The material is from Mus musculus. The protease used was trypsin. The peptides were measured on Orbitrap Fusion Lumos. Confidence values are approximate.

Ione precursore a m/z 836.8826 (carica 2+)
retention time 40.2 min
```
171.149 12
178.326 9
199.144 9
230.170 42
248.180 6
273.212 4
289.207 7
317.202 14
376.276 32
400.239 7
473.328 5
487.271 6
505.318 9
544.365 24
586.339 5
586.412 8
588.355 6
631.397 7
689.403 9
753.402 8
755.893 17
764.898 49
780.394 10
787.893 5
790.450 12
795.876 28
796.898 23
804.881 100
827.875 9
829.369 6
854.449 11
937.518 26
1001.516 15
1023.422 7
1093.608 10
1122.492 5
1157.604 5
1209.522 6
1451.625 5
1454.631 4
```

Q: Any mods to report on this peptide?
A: Modified: yes (a TMT 6/10/11-plex tag on the N-terminus, oxidation on M2, phosphorylation on Y5, methylthio (MMTS) blocking on C6 and a TMT 6/10/11-plex tag on K10).

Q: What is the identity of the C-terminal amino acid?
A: Lysine, written K.

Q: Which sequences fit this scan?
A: (tmt)-SM(ox)SVY(ph)C(mmts)SPAK(tmt) 98%

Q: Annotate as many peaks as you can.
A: parent-CH4SO²⁺ = 804.881, tag ion = 230.170, y1 = 376.276, y3 = 544.365, b1 = 317.202, y5 = 780.394, parent-H2O²⁺ = 827.875, y4 = 631.397, y6 = 1023.422, b2-CH4SO = 400.239, a1 = 289.207, y8 = 1209.522, b3-CH4SO = 487.271, b5-CH4SO = 829.369, b4-CH4SO = 586.339, parent-H3PO4²⁺ = 787.893, y7 = 1122.492

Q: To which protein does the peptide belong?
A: Sarcoplasmic/endoplasmic reticulum calcium ATPase 1 (Atp2a1, Q8R429), residues 493 to 502.

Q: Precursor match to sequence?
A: From the calculated m/z, 836.8811, an error of +1.7 ppm follows.

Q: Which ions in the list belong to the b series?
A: b1.